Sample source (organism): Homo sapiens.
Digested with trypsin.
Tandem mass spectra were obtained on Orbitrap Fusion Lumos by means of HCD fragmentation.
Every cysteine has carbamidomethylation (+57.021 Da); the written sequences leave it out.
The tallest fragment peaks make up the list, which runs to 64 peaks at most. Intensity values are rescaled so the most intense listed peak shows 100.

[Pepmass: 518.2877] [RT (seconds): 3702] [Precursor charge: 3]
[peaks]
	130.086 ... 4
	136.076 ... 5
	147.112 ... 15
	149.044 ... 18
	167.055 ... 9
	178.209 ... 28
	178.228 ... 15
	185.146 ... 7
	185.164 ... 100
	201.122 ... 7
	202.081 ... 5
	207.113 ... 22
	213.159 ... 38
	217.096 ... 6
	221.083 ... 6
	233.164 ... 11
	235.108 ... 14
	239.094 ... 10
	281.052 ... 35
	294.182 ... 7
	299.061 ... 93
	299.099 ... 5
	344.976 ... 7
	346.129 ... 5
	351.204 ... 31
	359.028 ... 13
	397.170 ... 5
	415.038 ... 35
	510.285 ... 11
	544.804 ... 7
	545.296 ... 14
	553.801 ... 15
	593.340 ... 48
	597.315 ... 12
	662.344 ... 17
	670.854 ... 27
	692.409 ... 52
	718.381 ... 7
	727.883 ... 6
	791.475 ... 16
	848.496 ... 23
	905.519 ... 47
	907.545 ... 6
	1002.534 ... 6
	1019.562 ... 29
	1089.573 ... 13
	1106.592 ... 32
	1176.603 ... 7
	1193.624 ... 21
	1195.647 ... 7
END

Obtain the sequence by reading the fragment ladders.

For the precursor at m/z 518.2877 in charge state 3+, the neutral mass is 1551.841 Da.

y ladder (C-terminus first), start = water + proton (19.018):
y1 147.112: +128.094 = K
y2 294.182: +147.070 = F
y3 351.204: +57.022 = G
y(n) 593.340: +242.136 = a gap that fits E + L/I, or K + N (order open)
y(n) 692.409: +99.069 = V
y(n) 791.475: +99.066 = V
y(n) 848.496: +57.021 = G
y(n) 905.519: +57.023 = G
y(n) 1019.562: +114.043 = N
y(n) 1106.592: +87.030 = S
y(n) 1193.624: +87.032 = S
The last y ion falls 359.22 short of MH+, which corresponds to an unread stretch

Result: [359.22 Da]SSNGGVV[242.136 Da]GFK, incomplete where a mass is shown.

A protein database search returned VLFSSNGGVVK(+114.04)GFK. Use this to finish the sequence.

359.22: VLF, 359.221 by calculation
242.136: K(+114.04), 242.138 by calculation
The peptide's calculated mass is 1551.841 Da.

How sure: 0.99
Peak labels: 130.086 is y1-NH3, 147.112 is y1, 185.164 is a2, 202.081 is int(SN), 207.113 is int(FS-CO), 213.159 is b2, 217.096 is int(FS-H2O), 235.108 is int(FS), 294.182 is y2, 351.204 is y3, 510.285 is y9 2+, 553.801 is y10 2+, 593.340 is y4, 597.315 is y11 2+, 662.344 is y12-NH3 2+, 670.854 is y12 2+, 692.409 is y5, 718.381 is y13-H2O 2+, 791.475 is y6, 848.496 is y7, 905.519 is y8, 1002.534 is y9-NH3, 1019.562 is y9, 1089.573 is y10-NH3, 1106.592 is y10, 1176.603 is y11-NH3, 1193.624 is y11